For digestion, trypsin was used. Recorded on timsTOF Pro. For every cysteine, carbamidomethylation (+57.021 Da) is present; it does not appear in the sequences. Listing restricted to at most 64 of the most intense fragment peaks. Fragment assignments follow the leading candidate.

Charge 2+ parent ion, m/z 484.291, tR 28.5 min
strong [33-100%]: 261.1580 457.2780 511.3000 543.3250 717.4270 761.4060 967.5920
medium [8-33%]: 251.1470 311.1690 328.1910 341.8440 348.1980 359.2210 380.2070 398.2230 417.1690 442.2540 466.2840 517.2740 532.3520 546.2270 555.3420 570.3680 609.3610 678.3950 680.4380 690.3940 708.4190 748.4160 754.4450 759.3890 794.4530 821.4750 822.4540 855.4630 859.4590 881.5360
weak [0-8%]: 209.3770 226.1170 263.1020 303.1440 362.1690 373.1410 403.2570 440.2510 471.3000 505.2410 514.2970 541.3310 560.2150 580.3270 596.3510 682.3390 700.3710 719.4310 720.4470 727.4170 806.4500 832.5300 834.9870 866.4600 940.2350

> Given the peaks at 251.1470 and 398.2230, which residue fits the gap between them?
That is a gap of 147.0760, so it matches phenylalanine (F) (residue mass 147.0684).

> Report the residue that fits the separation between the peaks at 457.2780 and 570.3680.
The residue mass of leucine or isoleucine (L/I) is 113.0841, which matches the gap of 113.0900.

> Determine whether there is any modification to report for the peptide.
No reportable modification.

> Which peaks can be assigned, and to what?
y2: 261.1580
y4: 457.2780
y5: 570.3680
y6: 717.4270
y6(2+): 359.2210
b2: 251.1470
b3: 398.2230
b4: 511.3000
b7: 821.4750
y4-NH3: 440.2510
b3-H2O: 380.2070
internal LFLP: 471.3000

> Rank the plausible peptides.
{"HLFLPVNK": 0.99}

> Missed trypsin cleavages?
No, none.

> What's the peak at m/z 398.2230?
Peak at m/z 398.2230, assigned b3: the first 3 residues (HLF), charge 1+.

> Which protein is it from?
asparaginase (SAMN05444388_101669, A0A1M5H2C4), residues 197 to 204.